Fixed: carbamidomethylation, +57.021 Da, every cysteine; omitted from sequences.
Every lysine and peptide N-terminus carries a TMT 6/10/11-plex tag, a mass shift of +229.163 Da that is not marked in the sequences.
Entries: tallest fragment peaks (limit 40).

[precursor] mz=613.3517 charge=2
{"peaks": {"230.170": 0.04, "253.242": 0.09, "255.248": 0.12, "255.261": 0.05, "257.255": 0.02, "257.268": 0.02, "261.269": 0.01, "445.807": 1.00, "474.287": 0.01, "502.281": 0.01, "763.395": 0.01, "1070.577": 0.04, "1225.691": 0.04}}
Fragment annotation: intact tag (230.170), a3 (474.287), b3 (502.281), b5 (763.395), parent (1225.691)
Putative IDs:
1. GNTFNSK - 90%
Calculated mass: 1224.6868 Da; Backbone bonds with an ion: 2 of 6; Taxon: Cyprinodon variegatus

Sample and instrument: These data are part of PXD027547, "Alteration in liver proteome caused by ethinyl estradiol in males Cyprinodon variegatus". The material is from Cyprinodon variegatus. Sample conditions: run type: fraction series; material: liver; sex: male; TMT mix: 5 ethinyl estradiol 100 ng/L pools and 5 solvent control (DMSO) pools; time: 7 days exposure. Digestion enzyme: trypsin. Instrument used: LTQ Orbitrap Elite.